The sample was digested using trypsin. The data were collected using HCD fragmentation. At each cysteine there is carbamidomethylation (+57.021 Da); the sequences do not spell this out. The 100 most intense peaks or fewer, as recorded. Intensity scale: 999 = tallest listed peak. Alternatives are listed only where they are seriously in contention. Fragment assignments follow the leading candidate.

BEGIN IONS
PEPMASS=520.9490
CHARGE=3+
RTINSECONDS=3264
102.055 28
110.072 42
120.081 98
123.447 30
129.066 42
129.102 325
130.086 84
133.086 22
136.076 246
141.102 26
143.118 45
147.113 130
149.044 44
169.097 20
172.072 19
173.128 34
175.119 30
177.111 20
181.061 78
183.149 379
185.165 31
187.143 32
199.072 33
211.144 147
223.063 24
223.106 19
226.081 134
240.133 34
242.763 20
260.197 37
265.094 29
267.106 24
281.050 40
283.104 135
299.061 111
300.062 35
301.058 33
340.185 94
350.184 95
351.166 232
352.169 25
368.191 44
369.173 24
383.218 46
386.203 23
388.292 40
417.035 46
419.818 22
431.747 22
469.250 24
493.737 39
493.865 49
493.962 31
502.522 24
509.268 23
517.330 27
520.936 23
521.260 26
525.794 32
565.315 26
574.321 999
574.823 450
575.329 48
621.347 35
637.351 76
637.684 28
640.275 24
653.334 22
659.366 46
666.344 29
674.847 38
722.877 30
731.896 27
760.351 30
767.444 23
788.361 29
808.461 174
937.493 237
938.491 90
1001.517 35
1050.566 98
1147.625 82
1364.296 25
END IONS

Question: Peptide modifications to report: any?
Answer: None.

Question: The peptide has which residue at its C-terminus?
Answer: It is lysine (K).

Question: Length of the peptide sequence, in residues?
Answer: The peptide is 13 residues long.

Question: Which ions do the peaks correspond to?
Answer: {"102.055": "a1", "129.102": "y1-H2O", "130.086": "y1-NH3", "136.076": "Y immonium", "147.113": "y1", "172.072": "NG internal", "183.149": "LP-CO internal", "211.144": "LP internal", "226.081": "b2-H2O", "260.197": "y2", "283.104": "b3-H2O", "340.185": "PLE internal", "368.191": "QEK-H2O internal", "386.203": "QEK internal", "388.292": "y3", "469.250": "y7^2+", "517.330": "y4", "525.794": "y8^2+", "565.315": "y9-H2O^2+", "574.321": "y9^2+", "574.823": "y9^2+ M+1", "575.329": "y9^2+ M+2", "659.366": "y11^2+", "760.351": "PLEYQE internal", "808.461": "y6", "937.493": "y7", "938.491": "y7 M+1", "1050.566": "y8", "1147.625": "y9"}

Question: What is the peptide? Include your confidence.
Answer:
1) ENGLPLEYQEKLK (99%)

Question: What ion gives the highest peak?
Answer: The peak at m/z 574.321 is y9^2+: the last 9 residues (PLEYQEKLK), charge 2+.